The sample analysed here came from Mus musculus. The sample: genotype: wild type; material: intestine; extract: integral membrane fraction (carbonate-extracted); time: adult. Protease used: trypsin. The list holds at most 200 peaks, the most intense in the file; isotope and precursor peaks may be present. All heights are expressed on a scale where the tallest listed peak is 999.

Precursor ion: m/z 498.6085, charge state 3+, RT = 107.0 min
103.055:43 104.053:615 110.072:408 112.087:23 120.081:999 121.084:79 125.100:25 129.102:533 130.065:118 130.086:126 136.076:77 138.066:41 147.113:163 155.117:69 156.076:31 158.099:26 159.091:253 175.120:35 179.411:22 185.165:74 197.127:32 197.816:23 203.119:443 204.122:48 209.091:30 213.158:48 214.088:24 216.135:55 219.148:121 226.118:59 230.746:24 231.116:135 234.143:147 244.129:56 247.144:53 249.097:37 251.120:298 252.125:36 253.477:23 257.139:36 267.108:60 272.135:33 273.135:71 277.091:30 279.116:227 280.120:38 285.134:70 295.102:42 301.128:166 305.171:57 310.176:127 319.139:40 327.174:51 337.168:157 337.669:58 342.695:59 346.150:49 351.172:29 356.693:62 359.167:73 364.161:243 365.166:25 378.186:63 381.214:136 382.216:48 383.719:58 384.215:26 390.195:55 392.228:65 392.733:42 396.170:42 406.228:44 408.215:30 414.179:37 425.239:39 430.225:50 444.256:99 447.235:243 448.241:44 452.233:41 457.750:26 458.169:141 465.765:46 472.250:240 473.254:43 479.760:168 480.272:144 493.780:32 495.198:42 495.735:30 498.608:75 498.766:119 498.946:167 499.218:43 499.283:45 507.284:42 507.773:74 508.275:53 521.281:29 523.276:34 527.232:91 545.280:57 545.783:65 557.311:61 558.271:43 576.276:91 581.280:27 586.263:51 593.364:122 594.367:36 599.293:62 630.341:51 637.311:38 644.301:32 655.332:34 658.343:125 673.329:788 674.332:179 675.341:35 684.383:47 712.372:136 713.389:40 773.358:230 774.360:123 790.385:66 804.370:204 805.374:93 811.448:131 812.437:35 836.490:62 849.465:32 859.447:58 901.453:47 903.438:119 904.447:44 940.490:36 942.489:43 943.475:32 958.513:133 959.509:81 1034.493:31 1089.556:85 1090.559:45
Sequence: RDSLWDKLVFSK (prob. 99%)
PTMs: none; Precursor error: -0.1 ppm; Explained intensity: 28%; Cleavages seen: 10 of 11; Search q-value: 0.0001; Protein match: Long-chain-fatty-acid--CoA ligase 5 (Acsl5, Q8JZR0); Order not fixed by the main ion series: R1-D2
Peaks accounted for: 147.113: y1, 234.143: y2, 381.214: y3, 593.364: y5, 836.490: y7, 272.135: b2, 359.167: b3, 472.250: b4, 773.358: b6, 901.453: b7, 507.773: b8++, 557.311: b9++, 129.102: y1-H2O, 130.086: y1-NH3, 216.135: y2-H2O, 444.256: a4, 498.608: parent+++, 112.087: R-NH3 immonium, 120.081: F immonium, 159.091: W immonium, 121.084: F immonium M+1, 382.216: y3 M+1, 473.254: b4 M+1, 508.275: b8++ M+1, 594.367: y5 M+1, 774.360: b6 M+1
Likely co-fragmented peptide: GKHFELVFMVMPEHYK/4 at m/z 498.75, with 310.176: y2, 447.235: y3, 576.276: y4, 599.293: b5, 673.329: y5, 804.370: y6, 811.448: b7, 903.438: y7, 958.513: b8, 1089.556: b9